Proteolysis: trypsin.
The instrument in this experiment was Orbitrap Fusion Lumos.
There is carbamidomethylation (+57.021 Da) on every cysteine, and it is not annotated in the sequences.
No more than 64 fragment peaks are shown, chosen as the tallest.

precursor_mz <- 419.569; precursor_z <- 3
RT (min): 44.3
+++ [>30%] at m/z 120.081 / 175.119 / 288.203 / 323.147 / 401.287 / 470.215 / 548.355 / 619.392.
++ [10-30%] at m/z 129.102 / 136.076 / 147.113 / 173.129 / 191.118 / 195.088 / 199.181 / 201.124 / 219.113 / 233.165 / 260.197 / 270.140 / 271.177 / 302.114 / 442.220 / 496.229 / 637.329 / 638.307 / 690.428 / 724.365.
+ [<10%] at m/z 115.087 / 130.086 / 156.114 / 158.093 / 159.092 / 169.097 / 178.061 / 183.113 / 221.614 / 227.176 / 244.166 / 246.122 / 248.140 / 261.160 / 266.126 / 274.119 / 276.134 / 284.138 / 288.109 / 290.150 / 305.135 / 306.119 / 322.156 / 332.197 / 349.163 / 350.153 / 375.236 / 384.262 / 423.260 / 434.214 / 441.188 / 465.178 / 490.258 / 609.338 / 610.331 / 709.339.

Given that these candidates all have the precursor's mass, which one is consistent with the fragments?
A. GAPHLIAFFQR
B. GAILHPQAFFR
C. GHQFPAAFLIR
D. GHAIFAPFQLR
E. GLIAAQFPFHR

GHQFPAAFLIR, labeled C. Tally of matched b and y ions: 1 for A, 1 for B, 12 for C, 4 for D and 1 for E.

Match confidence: 99%
Peak identities: 120.081: imm(F); 323.147: b3; 470.215: b4; 619.392: y5; 548.355: y4; 401.287: y3; 175.119: y1; 288.203: y2; 195.088: b2; 690.428: y6; 271.177: y2-NH3; 233.165: int. FL-CO; 638.307: b6; 191.118: int. AF-CO; 219.113: int. AF; 442.220: a4; 199.181: int. LI-CO; 709.339: b7; 158.093: y1-NH3; 305.135: b3-H2O; 261.160: int. FL; 284.138: b5^2+; 332.197: int. AFL; 306.119: b3-NH3; 384.262: y3-NH3; 266.126: int. HQ; 276.134: int. QF; 227.176: int. LI; 290.150: int. AAF; 169.097: int. PA; 248.140: int. QF-CO